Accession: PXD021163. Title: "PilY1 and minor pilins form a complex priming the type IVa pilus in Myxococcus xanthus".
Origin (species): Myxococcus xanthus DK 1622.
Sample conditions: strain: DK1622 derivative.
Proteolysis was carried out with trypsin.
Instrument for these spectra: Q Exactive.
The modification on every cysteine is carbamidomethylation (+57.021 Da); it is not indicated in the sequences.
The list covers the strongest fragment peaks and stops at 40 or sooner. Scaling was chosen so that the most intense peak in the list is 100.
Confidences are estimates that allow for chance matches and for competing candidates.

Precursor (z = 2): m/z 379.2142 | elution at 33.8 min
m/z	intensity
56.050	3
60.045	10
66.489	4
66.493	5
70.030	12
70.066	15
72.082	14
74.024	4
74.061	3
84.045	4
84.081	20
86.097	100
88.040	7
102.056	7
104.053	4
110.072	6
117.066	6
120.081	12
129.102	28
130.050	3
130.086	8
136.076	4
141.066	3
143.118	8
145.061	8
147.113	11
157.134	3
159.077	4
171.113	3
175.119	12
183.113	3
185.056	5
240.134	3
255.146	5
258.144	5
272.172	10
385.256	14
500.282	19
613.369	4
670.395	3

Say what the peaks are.
60.045: a1
70.066: immonium P
86.097: immonium L/I
88.040: immonium D
117.066: a2
143.118: int(GL-CO)
145.061: b2
171.113: int(GL)
175.119: y1
240.134: b3-H2O
255.146: y2-NH3
258.144: b3
272.172: y2
385.256: y3
500.282: y4
613.369: y5
670.395: y6

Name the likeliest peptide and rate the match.
SGLDIPR
ID confidence: 0.99

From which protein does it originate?
Ribosomal protein S6 modification protein (rimK, Q1DFE7), residues 143 to 149.

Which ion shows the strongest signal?
mz=86.097; ion=immonium L/I; description=the immonium ion of leucine or isoleucine

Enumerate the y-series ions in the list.
y1, y2, y3, y4, y5 and y6.

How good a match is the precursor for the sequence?
The theoretical m/z is 379.2138, which gives an error of +1.1 ppm.